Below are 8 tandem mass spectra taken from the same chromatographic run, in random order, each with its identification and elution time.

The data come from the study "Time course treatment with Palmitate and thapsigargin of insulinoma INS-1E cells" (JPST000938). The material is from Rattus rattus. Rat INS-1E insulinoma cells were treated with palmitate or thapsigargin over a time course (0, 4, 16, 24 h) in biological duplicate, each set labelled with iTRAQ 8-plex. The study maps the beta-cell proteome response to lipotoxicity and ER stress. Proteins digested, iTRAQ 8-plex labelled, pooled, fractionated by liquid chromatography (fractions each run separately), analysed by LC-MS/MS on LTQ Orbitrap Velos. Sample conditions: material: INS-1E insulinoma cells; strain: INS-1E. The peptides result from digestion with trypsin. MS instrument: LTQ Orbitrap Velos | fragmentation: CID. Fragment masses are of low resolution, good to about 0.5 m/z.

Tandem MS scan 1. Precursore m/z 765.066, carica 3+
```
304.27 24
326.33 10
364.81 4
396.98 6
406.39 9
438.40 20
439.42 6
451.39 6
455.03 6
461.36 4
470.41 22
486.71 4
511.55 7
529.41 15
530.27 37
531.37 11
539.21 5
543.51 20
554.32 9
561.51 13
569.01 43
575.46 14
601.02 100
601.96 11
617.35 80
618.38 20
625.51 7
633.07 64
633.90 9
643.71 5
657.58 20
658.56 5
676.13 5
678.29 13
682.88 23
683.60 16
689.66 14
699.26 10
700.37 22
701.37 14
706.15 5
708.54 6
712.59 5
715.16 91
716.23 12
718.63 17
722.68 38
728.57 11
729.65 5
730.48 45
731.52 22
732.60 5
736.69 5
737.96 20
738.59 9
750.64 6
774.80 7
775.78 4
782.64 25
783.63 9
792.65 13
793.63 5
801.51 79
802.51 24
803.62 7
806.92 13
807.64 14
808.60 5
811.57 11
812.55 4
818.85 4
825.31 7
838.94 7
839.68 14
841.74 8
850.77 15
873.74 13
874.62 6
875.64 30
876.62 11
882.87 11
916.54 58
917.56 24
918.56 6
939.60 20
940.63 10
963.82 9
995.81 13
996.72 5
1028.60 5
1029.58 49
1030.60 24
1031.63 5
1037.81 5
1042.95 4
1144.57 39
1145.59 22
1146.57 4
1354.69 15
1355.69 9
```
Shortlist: {"[iTRAQ8plex]-RM[Oxidation]LAM[Oxidation]PLDLDALSPEER": "99%"}
Annotated peaks:
| m/z | ion |
|---|---|
| 304.27 | y2 |
| 396.98 | b4 2+ |
| 461.36 | b1 |
| 470.41 | b5 2+ |
| 530.27 | y4 |
| 531.37 | y4 13C |
| 575.46 | b7 2+ |
| 617.35 | y5 |
| 618.38 | y5 13C |
| 633.07 | b8 2+ |
| 689.66 | b9 2+ |
| 730.48 | y6 |
| 731.52 | y6 13C |
| 737.96 | b10-H2O 2+ |
| 782.64 | b11 2+ |
| 792.65 | b4 |
| 793.63 | b4 13C |
| 801.51 | y7 |
| 802.51 | y7 13C |
| 838.94 | b12 2+ |
| 873.74 | b13-H2O 2+ |
| 882.87 | b13 2+ |
| 916.54 | y8 |
| 917.56 | y8 13C |
| 939.60 | b5 |
| 940.63 | b5 13C |
| 995.81 | b15 2+ |
| 1029.58 | y9 |
| 1030.60 | y9 13C |
| 1144.57 | y10 |
| 1145.59 | y10 13C |
| 1354.69 | y12 |
| 1355.69 | y12 13C |
tR = 64.1 min

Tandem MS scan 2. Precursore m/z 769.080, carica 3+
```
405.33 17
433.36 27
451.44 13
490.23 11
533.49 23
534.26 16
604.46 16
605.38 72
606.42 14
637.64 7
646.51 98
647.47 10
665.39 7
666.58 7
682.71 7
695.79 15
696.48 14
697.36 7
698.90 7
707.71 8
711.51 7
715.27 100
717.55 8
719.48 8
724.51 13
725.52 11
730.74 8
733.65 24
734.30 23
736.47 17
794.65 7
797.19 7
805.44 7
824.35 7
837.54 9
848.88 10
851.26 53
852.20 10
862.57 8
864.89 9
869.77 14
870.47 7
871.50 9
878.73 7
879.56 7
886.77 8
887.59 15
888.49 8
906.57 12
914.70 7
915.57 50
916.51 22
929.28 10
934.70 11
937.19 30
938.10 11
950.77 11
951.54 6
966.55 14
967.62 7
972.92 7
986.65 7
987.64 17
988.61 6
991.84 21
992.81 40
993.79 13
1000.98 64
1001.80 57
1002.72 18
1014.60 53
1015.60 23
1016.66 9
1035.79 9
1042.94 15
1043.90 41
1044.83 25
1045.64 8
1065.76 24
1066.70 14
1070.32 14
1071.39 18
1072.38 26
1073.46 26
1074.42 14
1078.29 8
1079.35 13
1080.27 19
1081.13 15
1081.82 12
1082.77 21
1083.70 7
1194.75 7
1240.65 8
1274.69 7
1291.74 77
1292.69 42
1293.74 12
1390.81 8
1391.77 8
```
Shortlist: {"[iTRAQ8plex]-QGDFYVPEVK[iTRAQ8plex]ETER": "99%"}
Annotated peaks:
| m/z | ion |
|---|---|
| 405.33 | y3 or a1 |
| 433.36 | b1 |
| 533.49 | y6 2+ |
| 605.38 | b3 |
| 606.42 | b3 13C |
| 646.51 | y8 2+ |
| 851.26 | y11 2+ |
| 886.77 | b10 2+ |
| 915.57 | b5 |
| 916.51 | b5 13C |
| 937.19 | y13 2+ |
| 966.55 | y5 |
| 967.62 | y5 13C |
| 992.81 | b12-H2O 2+ |
| 1014.60 | b6 |
| 1015.60 | b6 13C |
| 1065.76 | y6 |
| 1066.70 | y6 13C |
| 1194.75 | y7 |
| 1240.65 | b8 |
| 1291.74 | y8 |
| 1292.69 | y8 13C |
| 1390.81 | y9 |
| 1391.77 | y9 13C |
tR = 54.1 min

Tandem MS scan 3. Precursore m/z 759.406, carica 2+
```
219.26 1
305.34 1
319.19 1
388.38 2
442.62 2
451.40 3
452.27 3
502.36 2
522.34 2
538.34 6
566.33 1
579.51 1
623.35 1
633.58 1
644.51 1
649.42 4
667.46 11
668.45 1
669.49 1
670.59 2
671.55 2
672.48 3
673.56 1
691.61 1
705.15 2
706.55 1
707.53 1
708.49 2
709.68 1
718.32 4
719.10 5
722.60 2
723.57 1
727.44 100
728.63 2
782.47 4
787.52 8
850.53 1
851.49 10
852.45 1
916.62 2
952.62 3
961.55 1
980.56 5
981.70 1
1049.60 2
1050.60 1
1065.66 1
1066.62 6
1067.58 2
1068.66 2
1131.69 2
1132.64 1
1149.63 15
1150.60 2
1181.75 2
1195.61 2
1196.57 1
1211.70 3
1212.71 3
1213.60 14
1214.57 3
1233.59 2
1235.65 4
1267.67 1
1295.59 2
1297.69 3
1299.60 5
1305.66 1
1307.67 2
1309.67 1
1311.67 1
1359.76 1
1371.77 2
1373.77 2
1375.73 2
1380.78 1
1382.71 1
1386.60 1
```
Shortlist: {"[iTRAQ8plex]-M[Oxidation]NGLDESK[iTRAQ8plex]": "99%"}
Annotated peaks:
| m/z | ion |
|---|---|
| 451.40 | y1 |
| 452.27 | b1 |
| 649.42 | y3-H2O |
| 667.46 | y3 |
| 668.45 | y3 13C |
| 718.32 | b4-H2O |
| 782.47 | y4 |
| 851.49 | b5 |
| 852.45 | b5 13C |
| 952.62 | y6 |
| 980.56 | b6 |
| 981.70 | b6 13C |
| 1066.62 | y7 |
| 1067.58 | b7 |
tR = 13.2 min

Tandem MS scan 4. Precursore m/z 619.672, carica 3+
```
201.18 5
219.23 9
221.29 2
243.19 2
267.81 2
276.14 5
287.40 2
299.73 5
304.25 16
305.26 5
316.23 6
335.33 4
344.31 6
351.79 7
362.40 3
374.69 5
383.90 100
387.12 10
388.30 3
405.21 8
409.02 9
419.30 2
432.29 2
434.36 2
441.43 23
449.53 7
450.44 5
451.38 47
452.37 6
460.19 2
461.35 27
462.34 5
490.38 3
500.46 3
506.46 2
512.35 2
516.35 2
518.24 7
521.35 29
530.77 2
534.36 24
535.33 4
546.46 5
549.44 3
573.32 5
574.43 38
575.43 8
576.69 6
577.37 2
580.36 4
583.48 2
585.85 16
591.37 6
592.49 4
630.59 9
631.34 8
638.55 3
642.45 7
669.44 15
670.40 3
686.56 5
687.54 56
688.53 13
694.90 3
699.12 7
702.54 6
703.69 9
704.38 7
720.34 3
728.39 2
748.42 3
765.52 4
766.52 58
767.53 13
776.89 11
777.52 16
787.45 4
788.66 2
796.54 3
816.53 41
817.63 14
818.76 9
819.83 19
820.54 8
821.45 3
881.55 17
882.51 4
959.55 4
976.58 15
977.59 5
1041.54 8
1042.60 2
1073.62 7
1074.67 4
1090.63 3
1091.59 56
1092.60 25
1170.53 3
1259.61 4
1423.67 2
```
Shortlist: {"[iTRAQ8plex]-GVLIEC[Carbamidomethyl]DPAM[Oxidation]K[iTRAQ8plex]": "99%"}
Annotated peaks:
| m/z | ion |
|---|---|
| 299.73 | y2 2+ |
| 362.40 | b1 |
| 383.90 | y4 2+ |
| 409.02 | b5 2+ |
| 434.36 | y1-NH3 |
| 441.43 | y5 2+ |
| 451.38 | y1 |
| 452.37 | y1 13C |
| 461.35 | b2 |
| 462.34 | b2 13C |
| 521.35 | y6 2+ |
| 574.43 | b3 |
| 575.43 | b3 13C |
| 580.36 | y2-H2O |
| 585.85 | y7 2+ or b8-H2O 2+ |
| 630.59 | b9 2+ |
| 642.45 | y8 2+ |
| 669.44 | y3 |
| 670.40 | y3 13C |
| 687.54 | b4 |
| 688.53 | b4 13C |
| 703.69 | b10 2+ |
| 766.52 | y4 |
| 767.53 | y4 13C |
| 816.53 | b5 |
| 817.63 | b5 13C |
| 881.55 | y5 |
| 882.51 | y5 13C |
| 976.58 | b6 |
| 977.59 | b6 13C |
| 1041.54 | y6 |
| 1042.60 | y6 13C |
| 1073.62 | b7-H2O |
| 1074.67 | b7-H2O 13C |
| 1091.59 | b7 |
| 1092.60 | b7 13C |
| 1170.53 | y7 |
| 1259.61 | b9 |
tR = 52.1 min

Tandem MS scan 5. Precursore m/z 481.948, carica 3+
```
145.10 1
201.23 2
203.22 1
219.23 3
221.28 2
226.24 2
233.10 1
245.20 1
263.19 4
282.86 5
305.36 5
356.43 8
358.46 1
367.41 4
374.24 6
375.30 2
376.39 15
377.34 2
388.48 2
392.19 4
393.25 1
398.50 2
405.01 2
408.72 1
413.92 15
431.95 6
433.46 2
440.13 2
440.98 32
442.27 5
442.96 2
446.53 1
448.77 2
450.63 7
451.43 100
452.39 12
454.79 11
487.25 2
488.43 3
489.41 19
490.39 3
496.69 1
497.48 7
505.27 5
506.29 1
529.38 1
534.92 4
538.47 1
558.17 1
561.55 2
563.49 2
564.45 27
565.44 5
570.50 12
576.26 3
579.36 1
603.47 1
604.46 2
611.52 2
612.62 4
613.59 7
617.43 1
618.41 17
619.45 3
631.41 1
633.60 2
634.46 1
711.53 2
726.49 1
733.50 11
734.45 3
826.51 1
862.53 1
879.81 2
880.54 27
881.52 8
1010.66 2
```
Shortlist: {"[iTRAQ8plex]-ALEDM[Oxidation]LK[iTRAQ8plex]": "99%"}
Annotated peaks:
| m/z | ion |
|---|---|
| 282.86 | y2 2+ |
| 356.43 | y3 2+ |
| 367.41 | b4 2+ |
| 376.39 | b1 |
| 377.34 | b1 13C |
| 413.92 | y4 2+ |
| 431.95 | b5-H2O 2+ |
| 440.98 | b5 2+ |
| 451.43 | y1 |
| 452.39 | y1 13C |
| 488.43 | b6-H2O 2+ |
| 489.41 | b2 |
| 490.39 | b2 13C |
| 497.48 | b6 2+ |
| 534.92 | y6 2+ |
| 564.45 | y2 |
| 565.44 | y2 13C |
| 618.41 | b3 |
| 619.45 | b3 13C |
| 733.50 | b4 |
| 734.45 | b4 13C |
| 880.54 | b5 |
| 881.52 | b5 13C |
tR = 47.8 min

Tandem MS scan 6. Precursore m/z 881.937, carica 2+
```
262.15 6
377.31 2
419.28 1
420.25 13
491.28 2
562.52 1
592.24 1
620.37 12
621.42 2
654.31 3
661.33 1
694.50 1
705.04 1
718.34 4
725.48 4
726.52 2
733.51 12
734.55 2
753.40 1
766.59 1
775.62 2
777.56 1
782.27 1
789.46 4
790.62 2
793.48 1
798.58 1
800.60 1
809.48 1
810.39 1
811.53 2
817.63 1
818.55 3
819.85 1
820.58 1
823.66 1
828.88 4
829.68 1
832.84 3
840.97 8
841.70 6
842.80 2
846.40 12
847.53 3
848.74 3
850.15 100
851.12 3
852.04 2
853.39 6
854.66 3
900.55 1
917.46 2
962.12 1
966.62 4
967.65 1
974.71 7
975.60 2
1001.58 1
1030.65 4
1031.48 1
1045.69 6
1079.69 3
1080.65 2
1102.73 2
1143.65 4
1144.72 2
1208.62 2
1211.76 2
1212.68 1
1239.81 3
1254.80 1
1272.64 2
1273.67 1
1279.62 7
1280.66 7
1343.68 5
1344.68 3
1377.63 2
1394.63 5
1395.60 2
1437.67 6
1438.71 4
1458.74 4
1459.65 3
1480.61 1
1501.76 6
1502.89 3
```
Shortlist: {"[iTRAQ8plex]-DAELIQAGHM[Oxidation]DSR": "99%"}
Annotated peaks:
| m/z | ion |
|---|---|
| 262.15 | y2 |
| 420.25 | b1 |
| 491.28 | b2 |
| 620.37 | b3 |
| 621.42 | b3 13C |
| 718.34 | y6 |
| 733.51 | b4 |
| 734.55 | b4 13C |
| 789.46 | y7 |
| 790.62 | y7 13C |
| 818.55 | a5 |
| 846.40 | b5 |
| 847.53 | b5 13C |
| 917.46 | y8 |
| 974.71 | b6 |
| 975.60 | b6 13C |
| 1030.65 | y9 |
| 1031.48 | y9 13C |
| 1045.69 | b7 |
| 1102.73 | b8 |
| 1143.65 | y10 |
| 1144.72 | y10 13C |
| 1239.81 | b9 |
| 1272.64 | y11 |
| 1273.67 | y11 13C |
| 1343.68 | y12 |
| 1344.68 | y12 13C |
| 1501.76 | b11 |
| 1502.89 | b11 13C |
tR = 29.5 min

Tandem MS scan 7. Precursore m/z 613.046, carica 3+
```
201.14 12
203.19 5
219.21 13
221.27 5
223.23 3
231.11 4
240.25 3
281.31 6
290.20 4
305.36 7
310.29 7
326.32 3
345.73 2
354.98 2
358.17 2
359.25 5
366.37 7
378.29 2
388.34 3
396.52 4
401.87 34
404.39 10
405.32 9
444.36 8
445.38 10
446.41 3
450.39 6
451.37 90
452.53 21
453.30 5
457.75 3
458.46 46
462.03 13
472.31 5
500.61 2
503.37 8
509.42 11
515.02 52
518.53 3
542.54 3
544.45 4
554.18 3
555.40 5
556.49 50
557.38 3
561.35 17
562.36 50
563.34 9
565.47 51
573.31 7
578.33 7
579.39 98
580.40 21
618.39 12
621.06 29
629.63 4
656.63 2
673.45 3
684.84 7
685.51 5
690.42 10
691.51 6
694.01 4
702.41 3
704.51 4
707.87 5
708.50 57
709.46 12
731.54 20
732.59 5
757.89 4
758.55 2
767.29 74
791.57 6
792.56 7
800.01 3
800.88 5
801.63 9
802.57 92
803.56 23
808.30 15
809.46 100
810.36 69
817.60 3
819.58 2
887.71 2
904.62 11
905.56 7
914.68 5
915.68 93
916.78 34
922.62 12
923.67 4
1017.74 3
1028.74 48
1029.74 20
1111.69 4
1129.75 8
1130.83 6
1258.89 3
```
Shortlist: {"[iTRAQ8plex]-VVDLALLTEQK[iTRAQ8plex]": "99%"}
Annotated peaks:
| m/z | ion |
|---|---|
| 401.87 | b5 2+ |
| 404.39 | b1 |
| 451.37 | y1 |
| 452.53 | y1 13C |
| 458.46 | b6 2+ |
| 462.03 | y5 2+ |
| 503.37 | b2 |
| 509.42 | y6-H2O 2+ |
| 515.02 | b7 2+ |
| 518.53 | y6 2+ |
| 556.49 | b8-H2O 2+ |
| 561.35 | y2-H2O |
| 565.47 | b8 2+ |
| 579.39 | y2 |
| 580.40 | y2 13C |
| 618.39 | b3 |
| 621.06 | b9-H2O 2+ |
| 690.42 | y3-H2O |
| 694.01 | b10 2+ |
| 708.50 | y3 |
| 709.46 | y3 13C |
| 731.54 | b4 |
| 732.59 | b4 13C |
| 791.57 | y4-H2O |
| 802.57 | b5 |
| 803.56 | b5 13C |
| 809.46 | y4 |
| 904.62 | y5-H2O |
| 915.68 | b6 |
| 916.78 | b6 13C |
| 922.62 | y5 |
| 923.67 | y5 13C |
| 1017.74 | y6-H2O |
| 1028.74 | b7 |
| 1029.74 | b7 13C |
| 1129.75 | b8 |
| 1130.83 | b8 13C |
| 1258.89 | b9 |
tR = 75.7 min

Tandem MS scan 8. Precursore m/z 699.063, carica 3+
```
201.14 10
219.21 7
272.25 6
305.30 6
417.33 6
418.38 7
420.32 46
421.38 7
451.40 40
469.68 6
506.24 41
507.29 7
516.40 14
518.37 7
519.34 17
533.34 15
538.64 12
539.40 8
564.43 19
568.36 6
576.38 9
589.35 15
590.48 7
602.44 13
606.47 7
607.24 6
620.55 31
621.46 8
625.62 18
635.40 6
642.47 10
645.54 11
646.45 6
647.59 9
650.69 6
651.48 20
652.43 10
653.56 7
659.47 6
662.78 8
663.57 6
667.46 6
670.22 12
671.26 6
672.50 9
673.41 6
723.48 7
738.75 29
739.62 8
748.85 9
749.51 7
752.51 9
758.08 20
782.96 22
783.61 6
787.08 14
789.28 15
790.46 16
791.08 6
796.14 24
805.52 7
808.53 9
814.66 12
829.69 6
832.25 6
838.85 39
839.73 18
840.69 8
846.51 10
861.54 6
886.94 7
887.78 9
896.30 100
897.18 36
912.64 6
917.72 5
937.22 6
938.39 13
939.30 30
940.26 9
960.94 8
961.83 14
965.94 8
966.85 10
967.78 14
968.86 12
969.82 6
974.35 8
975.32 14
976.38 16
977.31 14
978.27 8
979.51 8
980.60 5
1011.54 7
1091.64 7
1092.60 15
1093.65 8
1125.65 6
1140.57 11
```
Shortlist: {"[iTRAQ8plex]-DVTPEATK[iTRAQ8plex]EVIER": "99%"}
Annotated peaks:
| m/z | ion |
|---|---|
| 417.33 | y3 |
| 420.32 | b1 |
| 421.38 | b1 13C |
| 516.40 | y4 |
| 519.34 | b2 |
| 602.44 | b3-H2O |
| 620.55 | b3 |
| 621.46 | b3 13C |
| 625.62 | y8 2+ |
| 645.54 | y5 |
| 646.45 | y5 13C |
| 738.75 | y10 2+ |
| 789.28 | y11 2+ |
| 790.46 | b9 2+ |
| 838.85 | y12 2+ |
| 846.51 | b5 |
| 887.78 | b11-H2O 2+ |
| 896.30 | b11 2+ |
| 917.72 | b6 |
tR = 49.3 min